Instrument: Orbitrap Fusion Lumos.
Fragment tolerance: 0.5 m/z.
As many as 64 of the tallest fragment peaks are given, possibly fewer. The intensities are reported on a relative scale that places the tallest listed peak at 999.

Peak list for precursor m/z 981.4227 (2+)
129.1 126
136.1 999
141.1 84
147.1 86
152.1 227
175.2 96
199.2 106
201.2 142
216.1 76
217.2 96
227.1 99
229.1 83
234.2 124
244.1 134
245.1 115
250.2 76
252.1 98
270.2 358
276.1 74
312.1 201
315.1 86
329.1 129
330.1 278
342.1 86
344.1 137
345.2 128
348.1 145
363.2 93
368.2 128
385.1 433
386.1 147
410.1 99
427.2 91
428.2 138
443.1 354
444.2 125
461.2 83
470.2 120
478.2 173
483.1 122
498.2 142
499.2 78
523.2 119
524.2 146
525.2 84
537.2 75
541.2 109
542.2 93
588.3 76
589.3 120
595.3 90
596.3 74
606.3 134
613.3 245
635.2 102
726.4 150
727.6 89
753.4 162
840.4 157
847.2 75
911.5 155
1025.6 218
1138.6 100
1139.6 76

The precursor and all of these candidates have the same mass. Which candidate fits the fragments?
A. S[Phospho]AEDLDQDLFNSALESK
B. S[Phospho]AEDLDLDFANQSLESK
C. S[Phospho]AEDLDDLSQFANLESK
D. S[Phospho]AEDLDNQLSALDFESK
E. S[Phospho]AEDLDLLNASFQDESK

E
Count the b and y ions that match: 6 for A, 7 for B, 6 for C, 6 for D and 13 for E.

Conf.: 99%
Interpreted peaks: y1-18 (129.1) | b2-98 (141.1) | y1 (147.1) | y2-18 (216.1) | y2-17 (217.2) | y2 (234.2) | b3-98 (270.2) | y3 (363.2) | b3 (368.2) | b4-98 (385.1) | b4-98 M+1 (386.1) | y4-17 (461.2) | y4 (478.2) | b4 (483.1) | b5-98 (498.2) | y5-18 (588.3) | y5-17 (589.3) | b5 (596.3) | y5 (606.3) | b6-98 (613.3) | b7-98 (726.4) | y6 (753.4) | y7 (840.4) | y8 (911.5) | y9 (1025.6) | y10 (1138.6) | y10 M+1 (1139.6)